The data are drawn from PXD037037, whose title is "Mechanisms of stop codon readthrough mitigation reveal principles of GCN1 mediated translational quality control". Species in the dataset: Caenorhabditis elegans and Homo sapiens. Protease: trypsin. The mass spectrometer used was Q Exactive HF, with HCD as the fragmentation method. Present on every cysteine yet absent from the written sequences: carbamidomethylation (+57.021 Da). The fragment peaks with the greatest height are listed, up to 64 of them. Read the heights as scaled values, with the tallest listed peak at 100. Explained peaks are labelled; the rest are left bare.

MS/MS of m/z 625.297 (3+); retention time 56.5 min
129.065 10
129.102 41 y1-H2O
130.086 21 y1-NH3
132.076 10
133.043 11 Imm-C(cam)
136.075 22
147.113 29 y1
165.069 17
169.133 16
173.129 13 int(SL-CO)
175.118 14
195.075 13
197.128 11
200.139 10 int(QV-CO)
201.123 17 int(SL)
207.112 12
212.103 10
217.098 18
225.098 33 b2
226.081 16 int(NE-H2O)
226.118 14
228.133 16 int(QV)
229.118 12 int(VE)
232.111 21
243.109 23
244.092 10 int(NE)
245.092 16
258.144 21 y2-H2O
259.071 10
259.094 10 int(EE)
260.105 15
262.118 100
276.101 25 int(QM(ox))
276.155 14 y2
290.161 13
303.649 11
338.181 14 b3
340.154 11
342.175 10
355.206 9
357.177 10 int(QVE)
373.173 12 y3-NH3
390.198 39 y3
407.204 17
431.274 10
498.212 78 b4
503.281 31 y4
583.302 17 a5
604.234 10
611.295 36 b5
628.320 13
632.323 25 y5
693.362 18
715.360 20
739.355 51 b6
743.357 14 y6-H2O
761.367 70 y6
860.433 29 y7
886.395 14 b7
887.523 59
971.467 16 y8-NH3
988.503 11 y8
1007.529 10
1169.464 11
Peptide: HSLCLQM(ox)QVEELNEK [firm]
Chemical formula: C77H128N22O28S2
Explained intensity: 57%
Cleavages seen: 13 of 14
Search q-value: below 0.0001
From protein: Calcium uniporter regulatory subunit MCUb, mitochondrial (MCUB, Q9NWR8)
Protein positions: 321-335
Protein's organism: Homo sapiens
Measured neutral mass: 1872.869 Da